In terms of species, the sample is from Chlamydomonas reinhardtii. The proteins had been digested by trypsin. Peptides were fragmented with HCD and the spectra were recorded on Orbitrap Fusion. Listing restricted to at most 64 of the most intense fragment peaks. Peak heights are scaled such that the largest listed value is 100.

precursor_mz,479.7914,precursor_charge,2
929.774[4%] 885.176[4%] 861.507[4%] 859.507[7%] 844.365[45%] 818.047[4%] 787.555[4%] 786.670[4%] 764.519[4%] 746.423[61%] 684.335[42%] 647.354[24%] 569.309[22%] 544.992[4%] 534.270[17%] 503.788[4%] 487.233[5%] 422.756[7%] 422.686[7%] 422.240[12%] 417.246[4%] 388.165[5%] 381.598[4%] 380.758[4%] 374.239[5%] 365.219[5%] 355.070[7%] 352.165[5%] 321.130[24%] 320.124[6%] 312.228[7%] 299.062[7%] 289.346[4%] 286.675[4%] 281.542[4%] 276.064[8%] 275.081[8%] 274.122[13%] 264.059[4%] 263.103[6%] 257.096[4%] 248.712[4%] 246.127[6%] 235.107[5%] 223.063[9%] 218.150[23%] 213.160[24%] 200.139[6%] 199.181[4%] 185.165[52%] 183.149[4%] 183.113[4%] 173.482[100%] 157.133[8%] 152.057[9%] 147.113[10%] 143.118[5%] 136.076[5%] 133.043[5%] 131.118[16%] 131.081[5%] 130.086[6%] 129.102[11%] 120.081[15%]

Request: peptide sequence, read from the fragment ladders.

From precursor m/z 479.7914 and charge 2+, the neutral mass comes to 957.568 Da.

y series | from C-terminus | start H2O + H+ (19.018):
y1 147.113: +128.095 = K
y3 374.239: +227.126 = a gap that may be A + R, or L/I + N, or Q + V (this step gives no order)
y4 534.270: +160.031 = C(+57.02)
y5 647.354: +113.084 = L/I
y6 746.423: +99.069 = V
y7 859.507: +113.084 = L/I
How far from the last y ion to MH+? 99.07 = V

b ladder, starting at 1.007 for a proton, read from the N-terminus:
b2 213.160: +212.153 = a gap that may be L/I + V (this step gives no order)
b3 312.228: +99.068 = V

Sequence with mass gaps: VLVLC(+57.02)<gap 227.126>K. Each L may be isoleucine.

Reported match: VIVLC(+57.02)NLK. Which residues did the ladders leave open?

227.126: NL, 227.127 by calculation
The whole peptide comes to 957.568 Da, against 957.568 measured.

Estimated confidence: confident
Assigned peaks: 129.102 (y(1)-H2O), 130.086 (y(1)-NH3), 133.043 (imm C(cam)), 147.113 (y(1)), 185.165 (a(2)), 213.160 (b(2)), 312.228 (b(3)), 374.239 (y(3)), 388.165 (int(LC(+57.02)N)), 487.233 (int(VLC(+57.02)N)), 534.270 (y(4)), 647.354 (y(5)), 746.423 (y(6)), 859.507 (y(7))
Likely also present: LC(+57.02)DFGFAK (2+, m/z 479.23): 218.150 (y(2)), 274.122 (b(2)), 365.219 (y(3)), 422.240 (y(4)), 569.309 (y(5)), 684.335 (y(6)), 844.365 (y(7))